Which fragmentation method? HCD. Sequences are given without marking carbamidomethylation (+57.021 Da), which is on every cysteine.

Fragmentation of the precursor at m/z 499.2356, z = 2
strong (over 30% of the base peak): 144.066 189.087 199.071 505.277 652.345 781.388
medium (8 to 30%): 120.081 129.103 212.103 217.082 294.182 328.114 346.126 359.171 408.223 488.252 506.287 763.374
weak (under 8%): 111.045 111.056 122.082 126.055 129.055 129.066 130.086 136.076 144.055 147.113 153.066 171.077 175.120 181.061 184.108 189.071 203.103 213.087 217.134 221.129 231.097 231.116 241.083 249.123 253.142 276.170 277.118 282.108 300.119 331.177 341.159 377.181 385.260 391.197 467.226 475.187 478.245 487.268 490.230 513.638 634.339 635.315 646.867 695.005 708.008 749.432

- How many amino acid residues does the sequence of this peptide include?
  A total of 8 residues.

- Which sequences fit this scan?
  DTEFPNFK
Reliability: confident, 99%
Also possible: none

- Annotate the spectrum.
  147.113: y1; 294.182: y2; 408.223: y3; 505.277: y4; 253.142: y4^2; 652.345: y5; 781.388: y6; 391.197: y6^2; 217.082: b2; 346.126: b3; 129.103: y1-18; 130.086: y1-17; 276.170: y2-18; 487.268: y4-18; 488.252: y4-17; 635.315: y5-17; 763.374: y6-18; 199.071: b2-18; 328.114: b3-18; 475.187: b4-18; 189.087: a2; 490.230: precursor-18^2; 184.108: int(PN-28); 203.103: int(TE-28); 212.103: int(PN); 213.087: int(TE-18); 231.097: int(TE); 249.123: int(EF-28); 277.118: int(EF); 359.171: int(FPN); 120.081: Imm-F

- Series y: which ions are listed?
  y1, y2, y3, y4, y5 and y6.

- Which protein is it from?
  Replication protein A 70 kDa DNA-binding subunit (RPA1, P27694), residues 504 to 511.